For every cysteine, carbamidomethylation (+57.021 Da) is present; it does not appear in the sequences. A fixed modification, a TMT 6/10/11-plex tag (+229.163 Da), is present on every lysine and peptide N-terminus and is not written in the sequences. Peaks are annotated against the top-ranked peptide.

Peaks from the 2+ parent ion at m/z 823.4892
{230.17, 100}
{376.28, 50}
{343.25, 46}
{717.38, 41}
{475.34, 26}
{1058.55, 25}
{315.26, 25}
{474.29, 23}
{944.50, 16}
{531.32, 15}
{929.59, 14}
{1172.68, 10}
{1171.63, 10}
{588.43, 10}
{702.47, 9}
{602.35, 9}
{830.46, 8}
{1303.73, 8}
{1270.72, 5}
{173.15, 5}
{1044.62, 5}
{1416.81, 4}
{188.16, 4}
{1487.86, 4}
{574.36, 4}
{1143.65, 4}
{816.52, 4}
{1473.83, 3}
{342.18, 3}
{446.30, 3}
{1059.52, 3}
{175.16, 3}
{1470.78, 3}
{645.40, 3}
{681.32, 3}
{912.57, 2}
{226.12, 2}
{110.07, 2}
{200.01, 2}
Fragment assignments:
230.17 → whole tag
315.26 → a1
342.18 → LNN internal
343.25 → b1
376.28 → y1
446.30 → a2
474.29 → b2
475.34 → y2
531.32 → b3
574.36 → a4
588.43 → y3
602.35 → b4
702.47 → y4
717.38 → b5
816.52 → y5
830.46 → b6
912.57 → y6-NH3
929.59 → y6
944.50 → b7
1044.62 → y7
1058.55 → b8
1143.65 → a9
1171.63 → b9
1172.68 → y9
1270.72 → b10
1303.73 → y10
Possible peptides:
#1 LMGADLNNIVK (0.99)
Molecular formula: C67[13C]8H130N16[15N]2O20S
Theoretical neutral mass: 1644.9639 Da
Mass error: -0.0 ppm
Intensity explained: 92%
Bonds covered: 10 of 10
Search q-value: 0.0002
Precursor neutral mass: 1644.964 Da
Order not shown by the fragments: none

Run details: Species: Homo sapiens. The sample: material: lysate mix of HEK293, K-562, HepG2 cells and placenta; method: kinobeads pull-down, TMT labelled. The protein sample was treated with trypsin for digestion.